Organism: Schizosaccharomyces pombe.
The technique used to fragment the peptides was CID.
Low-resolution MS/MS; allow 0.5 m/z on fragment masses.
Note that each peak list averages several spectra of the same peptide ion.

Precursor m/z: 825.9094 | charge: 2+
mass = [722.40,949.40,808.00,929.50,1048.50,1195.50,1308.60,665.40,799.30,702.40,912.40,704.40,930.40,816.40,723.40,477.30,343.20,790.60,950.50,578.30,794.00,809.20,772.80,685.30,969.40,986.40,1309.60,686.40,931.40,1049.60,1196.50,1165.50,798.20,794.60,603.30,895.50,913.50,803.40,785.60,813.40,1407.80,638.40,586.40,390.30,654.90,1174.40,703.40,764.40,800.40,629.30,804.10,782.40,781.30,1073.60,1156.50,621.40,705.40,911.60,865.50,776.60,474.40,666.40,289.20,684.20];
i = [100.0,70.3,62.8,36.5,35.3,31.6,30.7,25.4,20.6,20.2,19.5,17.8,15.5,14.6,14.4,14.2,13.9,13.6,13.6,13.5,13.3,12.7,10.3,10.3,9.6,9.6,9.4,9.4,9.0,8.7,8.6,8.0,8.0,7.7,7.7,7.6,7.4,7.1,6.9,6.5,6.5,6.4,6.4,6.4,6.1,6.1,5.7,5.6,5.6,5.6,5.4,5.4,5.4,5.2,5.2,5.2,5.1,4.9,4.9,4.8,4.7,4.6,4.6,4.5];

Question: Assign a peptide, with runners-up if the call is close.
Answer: NEVLM(+15.99)VNIGSTSTGGR, 0.99

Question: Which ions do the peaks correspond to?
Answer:
| m/z | ion |
|---|---|
| 289.20 | y3 |
| 343.20 | b3 |
| 390.30 | y4 |
| 477.30 | y5 |
| 578.30 | y6 |
| 586.40 | b5-NH3 |
| 603.30 | b5 |
| 654.90 | y13++ |
| 665.40 | y7 |
| 666.40 | y7 iso1 |
| 685.30 | b6-NH3 |
| 702.40 | b6 |
| 703.40 | b6 iso1 |
| 704.40 | y14++ or y8-H2O |
| 722.40 | y8 |
| 723.40 | y8 iso1 |
| 799.30 | b7-NH3 |
| 800.40 | b7-NH3 iso1 |
| 816.40 | b7 |
| 911.60 | b8-H2O |
| 912.40 | b8-NH3 |
| 913.50 | b8-NH3 iso1 |
| 929.50 | b8 |
| 930.40 | b8 iso1 |
| 949.40 | y10 |
| 950.50 | y10 iso1 |
| 969.40 | b9-NH3 |
| 986.40 | b9 |
| 1048.50 | y11 |
| 1049.60 | y11 iso1 |
| 1073.60 | b10 |
| 1156.50 | b11-H2O |
| 1195.50 | y12 |
| 1196.50 | y12 iso1 |
| 1308.60 | y13 |
| 1309.60 | y13 iso1 |
| 1407.80 | y14 |

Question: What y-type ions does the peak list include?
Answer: y3, y4, y5, y6, y7, y8, y10, y11, y12, y13 and y14.